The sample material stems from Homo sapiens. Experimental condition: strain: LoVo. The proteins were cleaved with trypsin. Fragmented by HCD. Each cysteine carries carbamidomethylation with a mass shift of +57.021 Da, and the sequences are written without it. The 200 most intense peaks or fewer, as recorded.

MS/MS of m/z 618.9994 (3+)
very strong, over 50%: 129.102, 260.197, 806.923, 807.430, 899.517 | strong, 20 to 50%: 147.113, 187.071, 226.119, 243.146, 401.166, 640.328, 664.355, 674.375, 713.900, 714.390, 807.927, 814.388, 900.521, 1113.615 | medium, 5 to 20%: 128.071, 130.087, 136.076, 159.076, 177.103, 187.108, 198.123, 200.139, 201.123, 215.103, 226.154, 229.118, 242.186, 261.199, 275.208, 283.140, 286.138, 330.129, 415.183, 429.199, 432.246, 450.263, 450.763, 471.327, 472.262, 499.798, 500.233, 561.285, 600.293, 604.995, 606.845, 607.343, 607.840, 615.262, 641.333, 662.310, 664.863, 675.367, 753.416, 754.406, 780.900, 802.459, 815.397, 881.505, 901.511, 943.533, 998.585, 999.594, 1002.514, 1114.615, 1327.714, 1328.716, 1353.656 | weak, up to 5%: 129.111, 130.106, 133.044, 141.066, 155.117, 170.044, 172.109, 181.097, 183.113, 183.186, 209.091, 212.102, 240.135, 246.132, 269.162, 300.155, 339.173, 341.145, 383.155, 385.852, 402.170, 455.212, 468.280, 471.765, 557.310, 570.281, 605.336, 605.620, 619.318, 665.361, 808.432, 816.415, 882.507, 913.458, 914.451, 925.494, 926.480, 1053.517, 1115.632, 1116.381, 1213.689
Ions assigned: 147.113 [y(1) +K], 260.197 [y(2) +L], 432.246 [y(4) +GD], 561.285 [y(5) +E], 674.375 [y(6) +L], 802.459 [y(7) +K], 899.517 [y(8) +P], 450.263 [y(8)++], 998.585 [y(9) +V], 499.798 [y(9)++], 1113.615 [y(10) +D], 557.310 [y(10)++], 606.845 [y(11)++ +V], 1327.714 [y(12) +D], 664.355 [y(12)++], 713.900 [y(13)++ +V], 806.923 [y(15)++ +GE], 243.146 [b(2) +(+43.01)-AK], 429.199 [b(8)++], 1053.517 [b(10) +VP], 129.102 [y(1)-H2O], 130.087 [y(1)-NH3], 242.186 [y(2)-H2O], 881.505 [y(8)-H2O], 226.119 [b(2)-NH3], 283.140 [b(3)-NH3], 159.076 [GE-CO internal], 187.071 [GE internal], 187.108 [VD-CO internal], 201.123 [EV-CO internal], 215.103 [VD internal], 226.154 [PK internal], 229.118 [EV internal], 286.138 [GEV internal], 300.155 [LEG internal], 330.129 [DVD internal], 401.166 [GEVD internal], 415.183 [LEGD internal], 468.280 [PKLE internal], 640.328 [PKLEGD internal], 130.106 [y(1)-H2O iso1], 261.199 [y(2) iso1], 402.170 [GEVD internal iso1], 450.763 [y(8)++ iso1], 607.343 [y(11)++ iso1], 607.840 [y(11)++ iso2], 641.333 [PKLEGD internal iso1], 664.863 [y(12)++ iso1], 665.361 [y(12)++ iso2], 807.430 [y(15)++ iso1], 807.927 [y(15)++ iso2], 808.432 [y(15)++ iso3], 882.507 [y(8)-H2O iso1], 900.521 [y(8) iso1], 999.594 [y(9) iso1], 1114.615 [y(10) iso1], 1328.716 [y(12) iso1]
First choice: (+43.01)-AKGEVDVDVPKLEGDLK
Conf.: 99%
Precursor error: +1.6 ppm
Cleavages seen: 13 of 16
Source protein: Neuroblast differentiation-associated protein AHNAK (AHNAK, Q09666)
Protein's organism: Homo sapiens